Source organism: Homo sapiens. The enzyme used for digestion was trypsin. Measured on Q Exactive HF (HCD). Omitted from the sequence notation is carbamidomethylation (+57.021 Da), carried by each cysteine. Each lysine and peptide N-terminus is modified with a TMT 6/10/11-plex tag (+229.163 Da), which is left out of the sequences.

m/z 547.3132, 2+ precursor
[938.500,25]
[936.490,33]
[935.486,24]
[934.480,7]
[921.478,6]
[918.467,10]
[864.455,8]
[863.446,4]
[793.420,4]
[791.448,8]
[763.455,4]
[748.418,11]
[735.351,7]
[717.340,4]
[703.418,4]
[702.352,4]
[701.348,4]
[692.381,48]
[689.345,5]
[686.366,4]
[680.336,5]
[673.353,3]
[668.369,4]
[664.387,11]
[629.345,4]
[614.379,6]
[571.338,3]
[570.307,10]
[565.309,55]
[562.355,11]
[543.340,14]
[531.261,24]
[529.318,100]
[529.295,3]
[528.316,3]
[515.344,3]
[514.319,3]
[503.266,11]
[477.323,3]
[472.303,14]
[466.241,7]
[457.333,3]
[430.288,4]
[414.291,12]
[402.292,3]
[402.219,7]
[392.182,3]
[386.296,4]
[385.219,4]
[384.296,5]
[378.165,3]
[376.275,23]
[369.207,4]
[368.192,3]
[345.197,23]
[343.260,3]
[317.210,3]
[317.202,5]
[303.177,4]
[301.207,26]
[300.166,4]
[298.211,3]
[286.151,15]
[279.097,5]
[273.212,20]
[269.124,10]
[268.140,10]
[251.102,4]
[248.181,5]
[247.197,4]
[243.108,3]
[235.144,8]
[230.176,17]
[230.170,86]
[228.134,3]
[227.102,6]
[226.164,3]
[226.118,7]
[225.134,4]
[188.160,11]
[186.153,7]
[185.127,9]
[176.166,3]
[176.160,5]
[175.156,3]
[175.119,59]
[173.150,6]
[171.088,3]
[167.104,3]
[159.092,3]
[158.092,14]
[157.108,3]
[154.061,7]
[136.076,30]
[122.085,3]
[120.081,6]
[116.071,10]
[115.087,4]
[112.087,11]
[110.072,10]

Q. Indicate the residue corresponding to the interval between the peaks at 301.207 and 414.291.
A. Measured gap 113.084 versus residue mass 113.084: a match to leucine or isoleucine (L/I).

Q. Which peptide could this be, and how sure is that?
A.
1. AIDYVQR [firm]

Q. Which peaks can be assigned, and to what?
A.
529.318,b3
230.170,cleaved tag
175.119,y1
565.309,y4
692.381,b4
136.076,Y immonium
301.207,b1
273.212,a1
286.151,y2-NH3
158.092,y1-NH3
414.291,b2
664.387,a4
112.087,R-NH3 immonium
791.448,b5
680.336,y5
763.455,a5
793.420,y6
385.219,y3-NH3
386.296,a2
303.177,y2
157.108,y1-H2O
378.165,int(DYV)
392.182,int(IDY)

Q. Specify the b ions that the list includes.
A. b1, b2, b3, b4 and b5.

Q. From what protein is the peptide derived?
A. Tetraspanin-3 (TSPAN3, O60637), residues 137 to 143.

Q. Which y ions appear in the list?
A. y1, y2, y4, y5 and y6.

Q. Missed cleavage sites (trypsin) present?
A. Missed sites: 0.